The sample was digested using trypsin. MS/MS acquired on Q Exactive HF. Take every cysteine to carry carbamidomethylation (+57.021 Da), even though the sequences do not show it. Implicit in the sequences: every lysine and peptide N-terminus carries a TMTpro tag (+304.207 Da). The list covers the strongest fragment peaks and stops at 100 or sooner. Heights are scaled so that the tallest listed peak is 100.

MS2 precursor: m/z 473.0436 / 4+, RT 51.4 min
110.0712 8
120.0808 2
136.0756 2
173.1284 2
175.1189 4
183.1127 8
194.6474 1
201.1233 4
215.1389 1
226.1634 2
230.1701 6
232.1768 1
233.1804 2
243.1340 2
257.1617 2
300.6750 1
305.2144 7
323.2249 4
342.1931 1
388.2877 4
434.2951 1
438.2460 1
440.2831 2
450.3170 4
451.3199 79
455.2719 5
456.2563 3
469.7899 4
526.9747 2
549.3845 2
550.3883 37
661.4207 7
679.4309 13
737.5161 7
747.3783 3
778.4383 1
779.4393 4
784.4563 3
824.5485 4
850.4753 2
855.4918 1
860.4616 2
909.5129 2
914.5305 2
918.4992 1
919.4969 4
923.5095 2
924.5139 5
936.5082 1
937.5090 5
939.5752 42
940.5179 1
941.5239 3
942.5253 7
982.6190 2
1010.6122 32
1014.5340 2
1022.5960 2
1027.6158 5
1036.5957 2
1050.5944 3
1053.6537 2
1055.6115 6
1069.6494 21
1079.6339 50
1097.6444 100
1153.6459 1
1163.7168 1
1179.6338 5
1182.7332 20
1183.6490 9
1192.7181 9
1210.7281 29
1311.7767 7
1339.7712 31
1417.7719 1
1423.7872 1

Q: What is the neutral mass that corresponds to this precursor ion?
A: In daltons, 1888.145, from (m/z − 1.00728) × 4.

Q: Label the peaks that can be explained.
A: 451.3199 -> y1 +K; 226.1634 -> y1^2; 550.3883 -> y2 +V; 679.4309 -> y3 +E; 737.5161 -> b1 +K; 824.5485 -> b2 +S; 939.5752 -> b3 +D; 1010.6122 -> b4 +A; 1097.6444 -> b5 +S; 1210.7281 -> b6 +L; 1339.7712 -> b7 +E; 434.2951 -> y1-NH3; 661.4207 -> y3-H2O; 1079.6339 -> b5-H2O; 1192.7181 -> b6-H2O; 982.6190 -> a4; 1069.6494 -> a5; 1182.7332 -> a6; 1311.7767 -> a7; 173.1284 -> int(SL-CO); 183.1127 -> int(SL-H2O); 201.1233 -> int(SL); 215.1389 -> int(LE-CO); 243.1340 -> int(LE); 305.2144 -> tag ion

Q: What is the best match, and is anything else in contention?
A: KSDASLEVK
Confidence: confident, 99%
Next best: -

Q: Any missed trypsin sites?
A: Cleavage did not occur after K1; the total is 1.

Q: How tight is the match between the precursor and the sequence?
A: Compared with the calculated m/z (473.0436), the error amounts to +0.1 ppm.